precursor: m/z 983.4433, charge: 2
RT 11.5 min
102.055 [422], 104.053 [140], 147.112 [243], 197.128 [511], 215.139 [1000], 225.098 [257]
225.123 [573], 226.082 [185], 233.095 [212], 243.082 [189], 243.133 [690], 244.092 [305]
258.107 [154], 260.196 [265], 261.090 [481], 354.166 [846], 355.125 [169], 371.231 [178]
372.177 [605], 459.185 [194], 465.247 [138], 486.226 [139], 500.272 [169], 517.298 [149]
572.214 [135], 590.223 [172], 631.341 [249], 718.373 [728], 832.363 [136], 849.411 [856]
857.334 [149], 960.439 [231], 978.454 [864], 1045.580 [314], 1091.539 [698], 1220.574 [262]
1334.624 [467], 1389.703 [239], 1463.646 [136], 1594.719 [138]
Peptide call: ELEMENELEMSNQEIK
Confidence: 99%
PTMs: none | Formula: C80H132N20O33S2 | Explained intensity: 82% | Bonds covered: 12 of 15 | Neutral mass: 1964.872 Da | Stretches of unproven order: E1-L2, M4-E5, Q13-E14
Assigned peaks: {"a1": 102.055, "imm M": 104.053, "y1": 147.112, "a2": 215.139, "b2-H2O": 225.123, "int EN-H2O": 226.082, "int EM-CO": 233.095, "b2": 243.133, "int EN": 244.092, "int QE": 258.107, "y2": 260.196, "int EM": 261.090, "b3-H2O": 354.166, "y3-H2O": 371.231, "b3": 372.177, "int SNQE": 459.185, "y4-NH3": 500.272, "y4": 517.298, "y5": 631.341, "y6": 718.373, "y7": 849.411, "b7-H2O": 857.334, "y8-H2O": 960.439, "y8": 978.454, "y9": 1091.539, "y10": 1220.574, "y11": 1334.624, "y13": 1594.719}

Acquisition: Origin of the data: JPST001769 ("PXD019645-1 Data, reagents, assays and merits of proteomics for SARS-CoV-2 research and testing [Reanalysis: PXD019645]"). Digestion protease: trypsin. Mass spectrometer: Orbitrap Fusion Lumos.